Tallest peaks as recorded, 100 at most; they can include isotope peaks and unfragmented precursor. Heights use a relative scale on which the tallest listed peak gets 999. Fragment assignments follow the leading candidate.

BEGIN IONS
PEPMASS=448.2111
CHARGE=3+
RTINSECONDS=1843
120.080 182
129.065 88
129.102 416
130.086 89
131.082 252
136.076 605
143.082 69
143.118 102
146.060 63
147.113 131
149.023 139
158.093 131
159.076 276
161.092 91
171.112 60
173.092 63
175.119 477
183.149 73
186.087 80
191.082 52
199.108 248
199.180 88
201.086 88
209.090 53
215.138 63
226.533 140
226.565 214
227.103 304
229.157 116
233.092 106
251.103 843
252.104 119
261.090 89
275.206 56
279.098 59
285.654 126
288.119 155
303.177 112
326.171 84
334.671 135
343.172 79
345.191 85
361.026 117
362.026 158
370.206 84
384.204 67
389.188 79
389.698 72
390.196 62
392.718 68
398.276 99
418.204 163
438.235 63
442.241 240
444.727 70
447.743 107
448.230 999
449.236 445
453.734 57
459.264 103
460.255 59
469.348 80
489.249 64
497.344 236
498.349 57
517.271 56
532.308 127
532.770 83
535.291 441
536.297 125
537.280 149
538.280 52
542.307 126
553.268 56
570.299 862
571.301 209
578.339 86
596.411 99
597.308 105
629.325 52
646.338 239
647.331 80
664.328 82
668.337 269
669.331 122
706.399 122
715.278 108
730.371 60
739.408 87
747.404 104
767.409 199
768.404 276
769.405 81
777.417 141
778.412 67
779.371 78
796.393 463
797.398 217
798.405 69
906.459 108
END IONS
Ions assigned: 147.113 y1, 275.206 y2, 438.235 y3, 535.291 y4, 664.328 y5, 777.417 y6, 906.459 y7, 453.734 y7++, 489.249 y8++, 532.770 y9++, 279.098 b2, 129.102 y1-H2O, 130.086 y1-NH3, 444.727 y7-H2O++, 261.090 b2-H2O, 251.103 a2, 288.119 internal-SAE, 389.188 internal-PM(+31.99)K, 136.076 immonium Y, 252.104 a2 iso1, 536.297 y4 iso1
Rank 1: DYSAELEPM(+31.99)KK, probability 75%

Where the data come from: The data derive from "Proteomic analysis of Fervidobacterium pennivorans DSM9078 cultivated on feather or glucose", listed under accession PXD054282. Sample species: Fervidobacterium pennivorans DSM 9078. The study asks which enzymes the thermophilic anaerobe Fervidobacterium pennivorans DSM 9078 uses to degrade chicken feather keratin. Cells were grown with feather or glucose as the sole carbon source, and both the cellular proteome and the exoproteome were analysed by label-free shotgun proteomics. Proteins were proteolysed with trypsin. Data were collected on Orbitrap Exploris 480.